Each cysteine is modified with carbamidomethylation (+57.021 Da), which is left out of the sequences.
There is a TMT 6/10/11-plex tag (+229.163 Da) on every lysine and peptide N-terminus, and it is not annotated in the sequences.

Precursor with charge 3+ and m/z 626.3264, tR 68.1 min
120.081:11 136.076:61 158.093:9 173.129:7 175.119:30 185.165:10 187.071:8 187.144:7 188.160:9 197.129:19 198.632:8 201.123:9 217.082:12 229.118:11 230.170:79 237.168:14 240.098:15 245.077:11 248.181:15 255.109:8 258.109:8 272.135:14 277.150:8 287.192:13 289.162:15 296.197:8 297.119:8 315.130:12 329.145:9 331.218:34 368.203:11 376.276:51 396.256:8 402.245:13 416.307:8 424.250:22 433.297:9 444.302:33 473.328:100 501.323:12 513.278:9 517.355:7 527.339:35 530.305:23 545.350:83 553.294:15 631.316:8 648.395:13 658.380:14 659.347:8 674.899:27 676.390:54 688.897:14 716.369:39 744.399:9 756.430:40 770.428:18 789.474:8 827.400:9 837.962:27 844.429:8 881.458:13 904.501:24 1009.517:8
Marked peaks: 175.12 -> y1 +R | 289.16 -> y2 +N | 402.25 -> y3 +L | 530.31 -> y4 +Q | 659.35 -> y5 +E | 716.37 -> y6 +G | 844.43 -> y7 +Q | 331.22 -> b1 +T | 444.30 -> b2 +I | 545.35 -> b3 +T | 676.39 -> b4 +M | 789.47 -> b5 +L | 904.50 -> b6 +D | 158.09 -> y1-NH3 | 272.14 -> y2-NH3 | 513.28 -> y4-NH3 | 827.40 -> y7-NH3 | 527.34 -> b3-H2O | 658.38 -> b4-H2O | 416.31 -> a2 | 517.36 -> a3 | 648.40 -> a4 | 297.12 -> internal-EQG-H2O | 315.13 -> internal-EQG | 230.17 -> intact tag
Peptide: TITMLDEQGEQLNR
Conf.: secure, 99%
Lower-ranked matches: none
Elemental formula: C75[13C]4H134N21[15N]O28S
Error: +0.6 ppm
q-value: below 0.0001
Protein's organism: Mus musculus

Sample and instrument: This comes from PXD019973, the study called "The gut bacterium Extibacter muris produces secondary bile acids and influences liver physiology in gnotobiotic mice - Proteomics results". Sample organism: Mus musculus. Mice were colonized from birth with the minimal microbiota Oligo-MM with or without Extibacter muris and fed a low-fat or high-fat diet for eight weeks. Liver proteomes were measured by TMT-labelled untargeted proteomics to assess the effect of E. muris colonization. Conditions of this sample: material: liver. Protease for the digest: trypsin. Run on Q Exactive HF.